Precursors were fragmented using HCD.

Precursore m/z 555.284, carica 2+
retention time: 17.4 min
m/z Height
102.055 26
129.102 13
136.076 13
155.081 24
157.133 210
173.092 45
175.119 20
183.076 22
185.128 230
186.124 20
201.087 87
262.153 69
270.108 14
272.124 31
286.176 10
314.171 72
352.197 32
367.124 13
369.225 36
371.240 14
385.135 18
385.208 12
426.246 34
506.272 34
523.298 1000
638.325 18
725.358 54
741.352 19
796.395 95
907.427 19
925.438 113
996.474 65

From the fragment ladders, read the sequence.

The precursor is at m/z 555.284, its charge is 2+, and its neutral mass is 1108.553 Da.

y ladder as read from the C-terminus, with water plus a proton (19.018) as the base:
y1 175.119: +156.101 = R
y3 369.225: +194.106 = a mass that would fit P + P
y4 426.246: +57.021 = G
y5 523.298: +97.052 = P
y6 638.325: +115.027 = D
y7 725.358: +87.033 = S
y8 796.395: +71.037 = A
y9 925.438: +129.043 = E
y10 996.474: +71.036 = A
From the final y ion to the full peptide (MH+): 113.09 = L/I

Starting from a proton (1.007), the b series reads from the N-terminus:
b2 185.128: +184.121 = perhaps A + L/I (order unknown)
b3 314.171: +129.043 = E
b4 385.208: +71.037 = A

Partial sequence: LAEASDPG<194.106>R. I and L are not distinguished.

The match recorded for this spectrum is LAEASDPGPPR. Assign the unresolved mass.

194.106 = PP (calculated 194.106)
Calculated mass 1108.551 Da; observed 1108.553 Da.

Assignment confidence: 0.99
Annotation: 102.055 immonium E | 155.081 int PG | 157.133 a2 | 173.092 int AE-CO | 175.119 y1 | 183.076 int AE-H2O | 185.128 b2 | 201.087 int AE | 262.153 y5++ | 270.108 int DPG | 272.124 int AEA | 286.176 a3 | 314.171 b3 | 352.197 y3-NH3 | 369.225 y3 | 385.208 b4 | 426.246 y4 | 506.272 y5-NH3 | 523.298 y5 | 638.325 y6 | 725.358 y7 | 796.395 y8 | 907.427 y9-H2O | 925.438 y9 | 996.474 y10